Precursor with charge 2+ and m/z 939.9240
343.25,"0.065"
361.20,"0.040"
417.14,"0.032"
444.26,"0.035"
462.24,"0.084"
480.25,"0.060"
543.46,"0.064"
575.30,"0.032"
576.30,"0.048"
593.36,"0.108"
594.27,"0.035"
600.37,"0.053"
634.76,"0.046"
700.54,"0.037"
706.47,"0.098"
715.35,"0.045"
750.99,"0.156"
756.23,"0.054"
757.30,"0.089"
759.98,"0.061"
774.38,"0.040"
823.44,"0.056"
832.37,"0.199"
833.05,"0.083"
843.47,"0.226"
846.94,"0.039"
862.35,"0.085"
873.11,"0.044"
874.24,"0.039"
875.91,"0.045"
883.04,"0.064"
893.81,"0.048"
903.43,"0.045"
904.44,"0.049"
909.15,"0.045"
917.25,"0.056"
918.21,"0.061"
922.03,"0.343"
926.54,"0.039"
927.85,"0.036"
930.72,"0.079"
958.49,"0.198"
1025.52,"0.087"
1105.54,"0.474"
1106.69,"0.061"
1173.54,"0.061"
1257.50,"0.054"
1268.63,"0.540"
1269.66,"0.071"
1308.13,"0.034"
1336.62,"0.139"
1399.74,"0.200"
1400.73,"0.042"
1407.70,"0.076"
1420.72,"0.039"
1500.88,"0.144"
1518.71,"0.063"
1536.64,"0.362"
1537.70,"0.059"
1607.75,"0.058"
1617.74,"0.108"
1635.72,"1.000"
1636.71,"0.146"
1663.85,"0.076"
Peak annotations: {"343.25": "y3+", "361.20": "b3-H2O+", "462.24": "b4-H2O+", "480.25": "b4+", "543.46": "y5+", "593.36": "b5-H2O+", "634.76": "y10++", "700.54": "y11++", "706.47": "y6+", "750.99": "y12++", "756.23": "b6-H2O+", "757.30": "b6-NH3+", "774.38": "b6+", "823.44": "y13-H2O++", "832.37": "y13++", "843.47": "y7+", "883.04": "y14++", "903.43": "b7-H2O+", "904.44": "b7-NH3+", "958.49": "y8+", "1105.54": "y9+", "1106.69": "y9+ isotope", "1173.54": "b9+", "1268.63": "y10+", "1269.66": "y10+ isotope", "1336.62": "b10+", "1399.74": "y11+", "1400.73": "y11+ isotope", "1407.70": "b11+", "1500.88": "y12+", "1518.71": "b12-H2O+", "1536.64": "b12+", "1537.70": "b12+ isotope", "1607.75": "a13+", "1617.74": "b13-H2O+", "1635.72": "b13+", "1636.71": "b13+ isotope", "1663.85": "y13+"}
Candidates:
* [+57.0215]-GTYTMYFDHYAEVPK (80%)
* something unlisted (20%)
Measured neutral mass: 1877.833 Da

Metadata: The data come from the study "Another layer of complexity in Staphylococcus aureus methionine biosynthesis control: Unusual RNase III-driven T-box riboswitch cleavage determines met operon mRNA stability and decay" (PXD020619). Organism: Staphylococcus aureus subsp. aureus str. Newman. Proteins were subjected to digestion with trypsin. Tandem mass spectra were obtained by CID. Fragment masses are of low resolution, good to about 0.5 m/z.